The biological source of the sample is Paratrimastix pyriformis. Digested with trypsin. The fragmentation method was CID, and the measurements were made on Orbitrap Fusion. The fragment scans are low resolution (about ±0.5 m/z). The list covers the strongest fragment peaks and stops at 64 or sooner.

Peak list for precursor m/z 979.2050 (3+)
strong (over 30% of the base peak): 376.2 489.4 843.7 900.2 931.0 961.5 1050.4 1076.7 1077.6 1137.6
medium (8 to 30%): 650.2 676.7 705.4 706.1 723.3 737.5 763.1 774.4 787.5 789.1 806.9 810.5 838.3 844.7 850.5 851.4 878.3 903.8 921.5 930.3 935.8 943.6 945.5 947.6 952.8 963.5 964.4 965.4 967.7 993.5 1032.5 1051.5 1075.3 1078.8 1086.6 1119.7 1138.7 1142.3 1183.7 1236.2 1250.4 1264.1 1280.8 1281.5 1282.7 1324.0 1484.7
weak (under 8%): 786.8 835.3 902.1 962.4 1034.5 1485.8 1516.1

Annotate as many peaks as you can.
376.2 -> y1 | 489.4 -> y2 | 706.1 -> y4 | 878.3 -> y6 | 993.5 -> y7 | 1050.4 -> y8 | 1137.6 -> y9 | 1250.4 -> y10 | 931.0 -> y16 2+ | 1281.5 -> y22 2+ | 650.2 -> b4 | 737.5 -> b5 | 850.5 -> b6 | 963.5 -> b7 | 1076.7 -> b8 | 1516.1 -> b12 | 786.8 -> b13 2+ | 843.7 -> b14 2+ | 900.2 -> b15 2+ | 943.6 -> b16 2+ | 1280.8 -> b23 2+ | 1032.5 -> y8-H2O | 1034.5 -> y18-H2O 2+ | 945.5 -> b7-H2O | 964.4 -> b7 M+1 | 1051.5 -> y8 M+1 | 1077.6 -> b8 M+1 | 1138.7 -> y9 M+1

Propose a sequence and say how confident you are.
[TMT6plex]-SGLYSLLLPNDLGLLSGDDGGC[Carbamidomethyl]IK[TMT6plex]
Certainty: 0.99
Other possibilities: nothing close